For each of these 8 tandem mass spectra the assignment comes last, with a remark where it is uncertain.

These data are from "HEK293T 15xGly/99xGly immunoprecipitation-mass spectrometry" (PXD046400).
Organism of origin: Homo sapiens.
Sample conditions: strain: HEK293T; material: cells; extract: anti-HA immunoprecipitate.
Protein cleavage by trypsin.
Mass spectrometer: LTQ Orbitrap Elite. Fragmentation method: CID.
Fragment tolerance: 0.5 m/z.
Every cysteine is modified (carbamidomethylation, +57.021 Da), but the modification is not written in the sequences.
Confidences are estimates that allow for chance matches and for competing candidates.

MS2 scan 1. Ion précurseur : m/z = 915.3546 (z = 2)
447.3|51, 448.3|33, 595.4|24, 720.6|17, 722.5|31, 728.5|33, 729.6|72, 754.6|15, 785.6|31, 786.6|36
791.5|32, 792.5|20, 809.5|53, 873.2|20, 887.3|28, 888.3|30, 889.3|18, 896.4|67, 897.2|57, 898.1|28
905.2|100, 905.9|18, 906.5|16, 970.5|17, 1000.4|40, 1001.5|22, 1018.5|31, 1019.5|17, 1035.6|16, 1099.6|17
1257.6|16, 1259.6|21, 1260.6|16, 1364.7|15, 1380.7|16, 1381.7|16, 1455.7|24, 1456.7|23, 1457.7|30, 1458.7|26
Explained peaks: 729.6 (y11^2) | 1457.7 (y11) | 1458.7 (y11 isotope) | 595.4 (y4) | 1259.6 (y9) | 720.6 (y11-H2O^2) | 970.5 (y7) | 1099.6 (y8) | 906.5 (p-H2O^2) | 1260.6 (y9 isotope) | 1364.7 (b11-H2O)
Candidate peptides:
1. CPN[Deamidated]PTCENM[Oxidation]NFSWR (confidence 0.55)
2. other (confidence 0.45)

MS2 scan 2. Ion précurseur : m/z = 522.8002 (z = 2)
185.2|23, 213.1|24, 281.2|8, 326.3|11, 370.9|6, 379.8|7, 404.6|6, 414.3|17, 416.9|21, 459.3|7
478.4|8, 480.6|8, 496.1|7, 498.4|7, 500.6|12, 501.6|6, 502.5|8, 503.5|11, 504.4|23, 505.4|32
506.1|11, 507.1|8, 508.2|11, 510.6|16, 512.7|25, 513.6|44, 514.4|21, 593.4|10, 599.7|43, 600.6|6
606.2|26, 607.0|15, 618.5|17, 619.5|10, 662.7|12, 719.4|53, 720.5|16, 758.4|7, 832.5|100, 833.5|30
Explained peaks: none
Candidate peptides: not identified

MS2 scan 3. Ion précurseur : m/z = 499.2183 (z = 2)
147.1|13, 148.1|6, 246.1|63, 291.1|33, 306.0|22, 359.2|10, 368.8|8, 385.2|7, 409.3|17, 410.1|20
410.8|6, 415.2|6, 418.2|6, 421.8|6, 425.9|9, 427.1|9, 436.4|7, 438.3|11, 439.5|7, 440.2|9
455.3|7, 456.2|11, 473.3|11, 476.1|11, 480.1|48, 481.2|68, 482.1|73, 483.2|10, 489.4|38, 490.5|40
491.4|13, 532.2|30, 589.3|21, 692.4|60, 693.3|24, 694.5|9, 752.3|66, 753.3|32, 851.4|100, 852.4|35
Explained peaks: 851.4 (b8) | 752.3 (b7) | 246.1 (y2) | 692.4 (y6) | 490.5 (p-H2O^2) | 852.4 (b8 isotope) | 753.3 (b7 isotope) | 532.2 (b5) | 693.3 (y6 isotope) | 306.0 (b3) | 589.3 (b6) | 409.3 (y3) | 147.1 (y1) | 385.2 (b4-H2O)
Candidate peptides:
1. SAM[Oxidation]PEGYVQ (confidence 0.99)
Modified residues: oxidation on M3; Chemical formula: C42H64N10O16S; Precursor mass error: -0.2 ppm; Order not shown by the fragments: S1-M3, P4-E5

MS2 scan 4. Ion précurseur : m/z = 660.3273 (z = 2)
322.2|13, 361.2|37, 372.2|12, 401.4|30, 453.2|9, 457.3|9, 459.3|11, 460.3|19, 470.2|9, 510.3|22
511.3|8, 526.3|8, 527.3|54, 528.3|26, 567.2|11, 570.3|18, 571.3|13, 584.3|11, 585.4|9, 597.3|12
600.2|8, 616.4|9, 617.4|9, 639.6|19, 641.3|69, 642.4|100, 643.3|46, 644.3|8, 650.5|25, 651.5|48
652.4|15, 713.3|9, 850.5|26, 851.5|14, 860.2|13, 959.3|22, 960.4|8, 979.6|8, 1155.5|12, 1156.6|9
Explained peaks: 651.5 (p-H2O^2) | 850.5 (y7) | 460.3 (y4) | 851.5 (y7 isotope) | 860.2 (b8) | 567.2 (b6-H2O) | 713.3 (b7) | 470.2 (b5) | 979.6 (y8)
Candidate peptides:
1. DPGAEDKFIQIS (confidence 0.80)
2. other (confidence 0.20)

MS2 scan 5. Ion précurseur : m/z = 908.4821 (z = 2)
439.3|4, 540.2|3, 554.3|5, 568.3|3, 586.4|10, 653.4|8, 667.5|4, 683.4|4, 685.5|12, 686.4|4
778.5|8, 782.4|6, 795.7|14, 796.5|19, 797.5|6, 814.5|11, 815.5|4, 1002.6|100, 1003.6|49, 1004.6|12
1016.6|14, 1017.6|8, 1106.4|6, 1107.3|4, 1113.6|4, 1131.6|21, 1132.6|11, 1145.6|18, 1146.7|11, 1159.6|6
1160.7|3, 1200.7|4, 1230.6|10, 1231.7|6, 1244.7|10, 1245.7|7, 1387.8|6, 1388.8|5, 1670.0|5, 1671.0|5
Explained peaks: 1002.6 (y9) | 1003.6 (y9 isotope) | 796.5 (b7-H2O) | 1145.6 (y10) | 685.5 (y6-H2O) | 814.5 (b7) | 1146.7 (y10 isotope) | 1244.7 (y11) | 653.4 (b6-H2O) | 1245.7 (y11 isotope) | 1387.8 (y12) | 554.3 (b5-H2O) | 1671.0 (b15 isotope) | 1388.8 (y12 isotope) | 1670.0 (b15) | 815.5 (b7 isotope) | 1113.6 (b10)
Candidate peptides:
1. TITLE[Methyl]VE[Methyl]PSDTIENVK (confidence 0.40)
2. other (confidence 0.60)

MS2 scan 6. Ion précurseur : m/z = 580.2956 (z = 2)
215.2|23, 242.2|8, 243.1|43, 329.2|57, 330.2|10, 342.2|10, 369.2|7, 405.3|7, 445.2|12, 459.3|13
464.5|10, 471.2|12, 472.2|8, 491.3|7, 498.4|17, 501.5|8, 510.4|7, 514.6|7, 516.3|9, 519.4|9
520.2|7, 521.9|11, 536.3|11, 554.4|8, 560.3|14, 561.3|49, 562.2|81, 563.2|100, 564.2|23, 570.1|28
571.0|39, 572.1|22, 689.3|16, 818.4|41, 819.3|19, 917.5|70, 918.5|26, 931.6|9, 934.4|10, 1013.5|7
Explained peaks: 917.5 (y8) | 243.1 (b2) | 818.4 (y7) | 571.0 (p-H2O^2) | 918.5 (y8 isotope) | 215.2 (a2) | 819.3 (y7 isotope) | 689.3 (y6) | 560.3 (y5) | 459.3 (y8^2) | 471.2 (b4) | 445.2 (y4) | 521.9 (y9-H2O^2) | 342.2 (b3) | 242.2 (y2-H2O) | 1013.5 (b9)
Candidate peptides:
1. VE[Methyl]VEEDGQLK (confidence 0.90)
Modified residues: methylation on E2; Chemical formula: C49H82N12O20; Precursor mass error: -0.2 ppm; Order not shown by the fragments: V1-E2, G7-L9

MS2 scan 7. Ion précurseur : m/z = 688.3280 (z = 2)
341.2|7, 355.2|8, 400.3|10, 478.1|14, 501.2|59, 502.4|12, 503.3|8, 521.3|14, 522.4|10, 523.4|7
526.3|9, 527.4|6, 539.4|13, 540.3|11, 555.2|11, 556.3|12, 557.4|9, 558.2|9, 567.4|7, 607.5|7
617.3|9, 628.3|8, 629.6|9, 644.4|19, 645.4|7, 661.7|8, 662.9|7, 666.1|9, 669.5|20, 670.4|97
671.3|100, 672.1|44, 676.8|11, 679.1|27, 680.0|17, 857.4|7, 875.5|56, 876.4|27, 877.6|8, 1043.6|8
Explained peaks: 671.3 (b6) | 501.2 (y5) | 875.5 (b8) | 672.1 (b6 isotope) | 876.4 (b8 isotope) | 539.4 (b5-NH3) | 502.4 (y5 isotope) | 556.3 (b5) | 400.3 (a4) | 1043.6 (b10) | 341.2 (b3) | 857.4 (b8-H2O)
Candidate peptides:
1. VIQSQDGFPAGQE (confidence 0.80)
2. other (confidence 0.20)

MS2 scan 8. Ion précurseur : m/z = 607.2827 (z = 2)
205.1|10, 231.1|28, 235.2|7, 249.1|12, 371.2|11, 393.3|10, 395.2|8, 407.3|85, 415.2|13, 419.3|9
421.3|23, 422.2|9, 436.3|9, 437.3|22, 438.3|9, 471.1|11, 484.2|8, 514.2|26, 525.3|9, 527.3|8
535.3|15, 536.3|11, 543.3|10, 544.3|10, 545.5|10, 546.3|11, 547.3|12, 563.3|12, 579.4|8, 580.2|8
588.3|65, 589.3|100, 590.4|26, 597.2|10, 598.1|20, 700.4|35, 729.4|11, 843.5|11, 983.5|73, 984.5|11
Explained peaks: 983.5 (b10) | 700.4 (y7) | 231.1 (y2) | 514.2 (b5) | 843.5 (y8) | 371.2 (b4) | 546.3 (y5) | 984.5 (b10 isotope) | 543.3 (a6)
Candidate peptides:
1. IDAAE[Methyl]GPSDIPD (confidence 0.40)
2. other (confidence 0.60)